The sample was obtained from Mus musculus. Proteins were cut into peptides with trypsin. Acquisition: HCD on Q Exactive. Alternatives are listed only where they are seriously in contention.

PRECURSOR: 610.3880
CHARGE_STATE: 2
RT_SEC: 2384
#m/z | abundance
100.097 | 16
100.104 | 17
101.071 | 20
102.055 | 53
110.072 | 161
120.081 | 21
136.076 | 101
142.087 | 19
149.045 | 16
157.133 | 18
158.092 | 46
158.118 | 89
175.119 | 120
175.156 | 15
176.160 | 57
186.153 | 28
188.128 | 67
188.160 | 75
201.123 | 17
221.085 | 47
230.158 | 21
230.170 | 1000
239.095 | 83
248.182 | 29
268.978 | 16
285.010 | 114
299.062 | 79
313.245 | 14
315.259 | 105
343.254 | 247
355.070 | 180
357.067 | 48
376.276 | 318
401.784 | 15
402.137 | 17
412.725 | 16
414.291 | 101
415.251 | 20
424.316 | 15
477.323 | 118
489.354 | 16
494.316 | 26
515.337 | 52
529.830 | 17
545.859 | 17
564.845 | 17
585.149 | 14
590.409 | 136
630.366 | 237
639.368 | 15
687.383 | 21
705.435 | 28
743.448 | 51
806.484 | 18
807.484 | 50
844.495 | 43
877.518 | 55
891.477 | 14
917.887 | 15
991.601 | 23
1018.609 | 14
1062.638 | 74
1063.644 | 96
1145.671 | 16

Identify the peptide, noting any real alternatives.
[TMT6plex]-LATDLTK[TMT6plex] (secure)

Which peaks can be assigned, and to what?
230.17 -> whole tag, 315.26 -> a_1, 343.25 -> b_1, 376.28 -> y_1, 414.29 -> b_2, 477.32 -> y_2, 515.34 -> b_3, 590.41 -> y_3, 630.37 -> b_4, 705.44 -> y_4, 743.45 -> b_5, 806.48 -> y_5, 844.50 -> b_6, 877.52 -> y_6